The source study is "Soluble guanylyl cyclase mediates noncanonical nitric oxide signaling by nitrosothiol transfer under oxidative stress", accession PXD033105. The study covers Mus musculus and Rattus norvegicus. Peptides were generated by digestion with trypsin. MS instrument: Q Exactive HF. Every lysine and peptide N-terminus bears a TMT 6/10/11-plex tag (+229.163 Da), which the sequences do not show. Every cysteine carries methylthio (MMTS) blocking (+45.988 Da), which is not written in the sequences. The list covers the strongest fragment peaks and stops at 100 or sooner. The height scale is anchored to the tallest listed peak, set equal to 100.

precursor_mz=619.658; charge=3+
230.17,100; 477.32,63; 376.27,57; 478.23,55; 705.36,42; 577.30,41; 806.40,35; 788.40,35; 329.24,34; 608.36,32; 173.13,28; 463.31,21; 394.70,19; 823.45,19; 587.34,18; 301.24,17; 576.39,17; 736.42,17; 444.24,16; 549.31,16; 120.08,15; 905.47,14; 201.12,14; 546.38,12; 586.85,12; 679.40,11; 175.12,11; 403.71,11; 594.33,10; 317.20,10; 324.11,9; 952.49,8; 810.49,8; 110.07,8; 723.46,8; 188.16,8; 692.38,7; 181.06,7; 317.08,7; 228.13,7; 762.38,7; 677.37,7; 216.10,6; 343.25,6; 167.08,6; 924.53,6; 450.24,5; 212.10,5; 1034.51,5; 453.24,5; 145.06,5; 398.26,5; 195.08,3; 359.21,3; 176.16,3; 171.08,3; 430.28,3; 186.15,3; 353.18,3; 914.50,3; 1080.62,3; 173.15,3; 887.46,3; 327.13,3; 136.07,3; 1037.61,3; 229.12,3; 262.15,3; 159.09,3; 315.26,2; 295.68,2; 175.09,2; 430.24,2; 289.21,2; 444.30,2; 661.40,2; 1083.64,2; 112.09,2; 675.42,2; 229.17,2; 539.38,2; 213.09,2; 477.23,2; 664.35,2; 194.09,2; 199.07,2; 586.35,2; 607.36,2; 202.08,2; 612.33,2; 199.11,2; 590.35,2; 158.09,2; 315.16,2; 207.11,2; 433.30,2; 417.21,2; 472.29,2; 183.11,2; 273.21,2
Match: VCVQTVESGAMTK
P(correct): 0.99
Modifications: only the fixed ones | Monoisotopic mass: 1855.9612 Da | Explained intensity: 65% | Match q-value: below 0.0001 | Precursor neutral mass: 1855.952 Da
Explained peaks:
ion	m/z
y1	376.27
y2	477.32
y3	608.36
y4	679.40
y5	736.42
y6	823.45
y7	952.49
b1	329.24
b2	478.23
b3	577.30
b4	705.36
b5	806.40
b6	905.47
b7	1034.51
y3-H2O	590.35
y3-H2O++	295.68
b5-H2O	788.40
b6-H2O	887.46
a1	301.24
a2	450.24
a3	549.31
a4	677.37
internal-SG	145.06
internal-TV-CO	173.13
internal-TV-H2O	183.11
internal-TV	201.12
internal-SGA	216.10
internal-VQ	228.13
internal-VE	229.12
intact tag	230.17